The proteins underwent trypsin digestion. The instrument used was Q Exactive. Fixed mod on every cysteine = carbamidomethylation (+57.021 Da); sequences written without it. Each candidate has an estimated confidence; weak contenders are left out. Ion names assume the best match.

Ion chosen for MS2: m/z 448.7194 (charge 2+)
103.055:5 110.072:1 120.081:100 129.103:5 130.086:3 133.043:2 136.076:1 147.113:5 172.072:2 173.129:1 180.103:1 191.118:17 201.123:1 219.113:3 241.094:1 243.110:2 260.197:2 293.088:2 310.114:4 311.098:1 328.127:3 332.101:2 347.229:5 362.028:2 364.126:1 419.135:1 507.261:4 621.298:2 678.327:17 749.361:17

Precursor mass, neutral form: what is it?
895.424 Da, i.e. (m/z − 1.00728) × 2.

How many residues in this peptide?
Number of residues: 8.

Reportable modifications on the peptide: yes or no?
Modifications to report: none.

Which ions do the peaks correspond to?
147.113 is y1 +K, 260.197 is y2 +L, 347.229 is y3 +S, 507.261 is y4 +C, 621.298 is y5 +N, 678.327 is y6 +G, 749.361 is y7 +A, 219.113 is b2 +FA, 129.103 is y1-H2O, 130.086 is y1-NH3, 191.118 is a2, 172.072 is internal-GN, 173.129 is internal-SL-CO, 201.123 is internal-SL, 243.110 is internal-AGN, 332.101 is internal-GNC, 419.135 is internal-GNCS, 120.081 is imm F, 133.043 is imm C(cam)

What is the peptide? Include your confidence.
FAGNCSLK (confidence 99%)

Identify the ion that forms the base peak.
m/z 120.081 is imm F: the immonium ion of phenylalanine.